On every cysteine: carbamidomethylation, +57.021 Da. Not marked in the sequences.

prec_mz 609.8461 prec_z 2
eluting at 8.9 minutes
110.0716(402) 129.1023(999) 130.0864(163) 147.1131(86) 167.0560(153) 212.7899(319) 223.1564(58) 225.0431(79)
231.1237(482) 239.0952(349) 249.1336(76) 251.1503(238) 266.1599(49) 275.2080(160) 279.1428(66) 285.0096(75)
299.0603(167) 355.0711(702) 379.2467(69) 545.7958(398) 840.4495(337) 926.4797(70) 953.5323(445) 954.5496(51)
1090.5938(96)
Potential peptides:
#1 KHLTEATYKK: secure
Modified residues: none
Chemical formula: C55H91N15O16
Monoisotopic mass: 1217.6768 Da
Precursor mass error: +0.7 ppm
Matched intensity: 55%
Bond coverage: 5 of 9
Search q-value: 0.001
From protein: Arginine kinase (DPMN_045310, A0A9D4I1A3)
Position in protein: 76-85
Species: Dreissena polymorpha
Peaks accounted for: 110.0716 [H immonium] | 129.1023 [y1-H2O] | 130.0864 [y1-NH3] | 147.1131 [y1] | 249.1336 [b2-NH3] | 266.1599 [b2] | 275.2080 [y2] | 379.2467 [b3] | 545.7958 [y9^2] | 840.4495 [y7] | 926.4797 [b8-H2O] | 953.5323 [y8] | 1090.5938 [y9]

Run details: Taxon: Dreissena polymorpha. Digestion protease: trypsin. Data acquired on Q Exactive HF.